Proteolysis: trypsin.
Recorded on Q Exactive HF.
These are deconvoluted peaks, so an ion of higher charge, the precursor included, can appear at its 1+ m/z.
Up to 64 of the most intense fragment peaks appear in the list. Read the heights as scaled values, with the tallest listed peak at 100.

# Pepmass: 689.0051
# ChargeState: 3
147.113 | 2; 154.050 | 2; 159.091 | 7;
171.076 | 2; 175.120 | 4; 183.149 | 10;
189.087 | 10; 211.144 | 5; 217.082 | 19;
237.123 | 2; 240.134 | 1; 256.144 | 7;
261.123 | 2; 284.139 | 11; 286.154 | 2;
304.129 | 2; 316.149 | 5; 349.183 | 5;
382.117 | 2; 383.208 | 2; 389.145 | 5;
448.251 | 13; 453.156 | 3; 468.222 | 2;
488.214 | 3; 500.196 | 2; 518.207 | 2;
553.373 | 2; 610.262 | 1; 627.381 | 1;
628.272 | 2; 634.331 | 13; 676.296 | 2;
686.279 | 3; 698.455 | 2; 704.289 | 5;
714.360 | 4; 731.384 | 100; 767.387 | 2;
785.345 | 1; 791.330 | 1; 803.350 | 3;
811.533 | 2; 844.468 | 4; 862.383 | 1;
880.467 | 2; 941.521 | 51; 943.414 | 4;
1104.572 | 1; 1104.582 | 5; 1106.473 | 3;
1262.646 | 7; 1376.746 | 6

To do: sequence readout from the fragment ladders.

Charge 3+ and m/z 689.0051 put the neutral mass of the precursor at 2063.993 Da.

Starting from water plus a proton (19.018), the y series reads from the C-terminus:
y1 175.120: +156.102 = R
y3 349.183: +174.063 = a mass that would fit S + S
y4 448.251: +99.068 = V
y5 634.331: +186.080 = W
y6 731.384: +97.053 = P
y7 844.468: +113.084 = L/I
y8 941.521: +97.053 = P
y9 1104.582: +163.061 = Y
y11 1262.646: +158.064 = possibly A + S, or G + T (order not shown)
From the last y ion up to MH+: 802.35 = residues not identified by this step

Reading the b ions from the N-terminus, with a proton (1.007) as the start:
b2 217.082: +216.075 = possibly D + T, or E + S (order not shown)
b3 316.149: +99.067 = V
b5 518.207: +202.058 = possibly A + M, or D + S (order not shown)
b6 704.289: +186.082 = W
b7 803.350: +99.061 = V

Result: {216.075}V{202.058}WV{158.064}YPLPWV{174.063}R, incomplete where a mass is shown. Mass does not tell L from I, so L stands for either.

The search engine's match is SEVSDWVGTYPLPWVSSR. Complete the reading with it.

- SE: calculated 216.075, observed 216.075
- SD: calculated 202.059, observed 202.058
- GT: calculated 158.069, observed 158.064
- SS: calculated 174.064, observed 174.063
The whole peptide comes to 2063.995 Da, against 2063.993 measured.

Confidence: almost certain, 99%
Ion assignments: [(175.120, "y1"), (349.183, "y3"), (448.251, "y4"), (634.331, "y5"), (731.384, "y6"), (844.468, "y7"), (941.521, "y8"), (1104.582, "y9"), (1262.646, "y11"), (217.082, "b2"), (316.149, "b3"), (518.207, "b5"), (704.289, "b6"), (803.350, "b7"), (714.360, "y6-NH3"), (500.196, "b5-H2O"), (686.279, "b6-H2O"), (785.345, "b7-H2O"), (943.414, "b9-H2O"), (1106.473, "b10-H2O"), (189.087, "a2"), (676.296, "a6"), (183.149, "int(PL-CO)"), (211.144, "int(PL)"), (256.144, "int(PW-CO)"), (261.123, "int(YP)"), (284.139, "int(PW)"), (286.154, "int(WV)"), (383.208, "int(PWV)"), (389.145, "int(SDW)"), (488.214, "int(VSDW)"), (159.091, "Imm-W")]